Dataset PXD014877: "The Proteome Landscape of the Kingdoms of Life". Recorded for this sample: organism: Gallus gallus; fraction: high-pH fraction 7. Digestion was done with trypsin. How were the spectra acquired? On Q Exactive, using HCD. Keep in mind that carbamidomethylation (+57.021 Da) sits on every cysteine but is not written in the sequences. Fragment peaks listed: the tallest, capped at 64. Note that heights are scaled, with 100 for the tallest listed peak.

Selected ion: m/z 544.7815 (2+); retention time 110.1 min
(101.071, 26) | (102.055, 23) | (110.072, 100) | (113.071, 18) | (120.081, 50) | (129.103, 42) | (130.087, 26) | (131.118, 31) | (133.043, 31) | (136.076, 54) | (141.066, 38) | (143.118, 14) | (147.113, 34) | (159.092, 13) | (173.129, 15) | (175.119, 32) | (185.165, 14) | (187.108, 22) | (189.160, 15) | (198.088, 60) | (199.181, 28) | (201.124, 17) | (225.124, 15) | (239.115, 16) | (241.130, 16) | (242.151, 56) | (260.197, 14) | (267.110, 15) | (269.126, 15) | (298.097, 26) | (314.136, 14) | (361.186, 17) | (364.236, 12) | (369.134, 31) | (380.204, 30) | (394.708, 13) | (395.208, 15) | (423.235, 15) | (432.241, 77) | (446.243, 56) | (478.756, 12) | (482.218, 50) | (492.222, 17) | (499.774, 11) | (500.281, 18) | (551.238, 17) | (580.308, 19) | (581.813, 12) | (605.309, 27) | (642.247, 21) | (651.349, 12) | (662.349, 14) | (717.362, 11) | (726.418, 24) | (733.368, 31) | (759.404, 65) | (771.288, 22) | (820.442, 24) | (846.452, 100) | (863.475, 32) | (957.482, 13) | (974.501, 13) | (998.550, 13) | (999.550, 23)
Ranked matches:
1) [+26.0157]-GGGAGGFLPAMK 40%
Observed mass: 1087.548 Da
Peak labels:
147.113,y1
446.243,y4
820.442,y8
141.066,b2
198.088,b3
269.126,b4
129.103,y1-18
130.087,y1-17
113.071,a2
241.130,a4
120.081,imm(F)